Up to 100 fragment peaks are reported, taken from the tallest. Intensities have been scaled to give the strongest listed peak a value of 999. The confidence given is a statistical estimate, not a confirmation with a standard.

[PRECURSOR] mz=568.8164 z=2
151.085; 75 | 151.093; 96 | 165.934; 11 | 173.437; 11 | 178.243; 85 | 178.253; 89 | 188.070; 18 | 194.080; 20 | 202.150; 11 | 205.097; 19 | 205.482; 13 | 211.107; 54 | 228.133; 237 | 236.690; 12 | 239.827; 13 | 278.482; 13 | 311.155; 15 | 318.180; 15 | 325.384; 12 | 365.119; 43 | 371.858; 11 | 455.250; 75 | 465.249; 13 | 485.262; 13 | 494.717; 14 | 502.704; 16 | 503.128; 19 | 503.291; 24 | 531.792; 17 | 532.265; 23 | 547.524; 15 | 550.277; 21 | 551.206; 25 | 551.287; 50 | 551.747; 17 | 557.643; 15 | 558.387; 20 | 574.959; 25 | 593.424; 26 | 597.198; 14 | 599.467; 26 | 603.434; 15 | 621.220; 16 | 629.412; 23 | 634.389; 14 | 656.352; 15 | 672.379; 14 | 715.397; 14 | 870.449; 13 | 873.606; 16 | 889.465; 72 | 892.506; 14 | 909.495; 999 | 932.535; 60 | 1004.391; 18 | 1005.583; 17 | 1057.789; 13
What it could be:
* VQPPHLFLW - firm, 99%
Mods: none
Monoisotopic mass: 1135.6179 Da
Mass error: +0.3 ppm
Intensity explained: 56%
Backbone bonds with an ion: 5 of 8
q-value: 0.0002
Protein: KICSTOR subunit 2 (KICS2, Q96MD2)
Order not fixed by the main ion series: V1-Q2, H5-L6
Peak annotations: y1 (205.097); b2-NH3 (211.107); b2 (228.133); y2 (318.180); y7++ (455.250); y3 (465.249); b6 (672.379); y5 (715.397); y7 (909.495); b8 (932.535)

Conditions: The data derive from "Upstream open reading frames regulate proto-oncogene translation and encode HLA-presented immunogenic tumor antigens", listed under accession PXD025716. Sample source (organism): Homo sapiens. Immunopeptidome study searching for HLA class I ligands derived from upstream open reading frames (uORFs) in malignant and benign tissues to find tumor-associated antigens. This deposit holds only benign CD34-enriched hematopoietic progenitor cells from five donors, each measured in 3 to 5 technical replicate injections. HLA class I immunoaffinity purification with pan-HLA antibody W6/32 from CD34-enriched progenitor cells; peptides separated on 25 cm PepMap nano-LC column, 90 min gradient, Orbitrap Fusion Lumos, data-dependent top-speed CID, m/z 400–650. Digestion enzyme: none used. Fragmentation used: CID.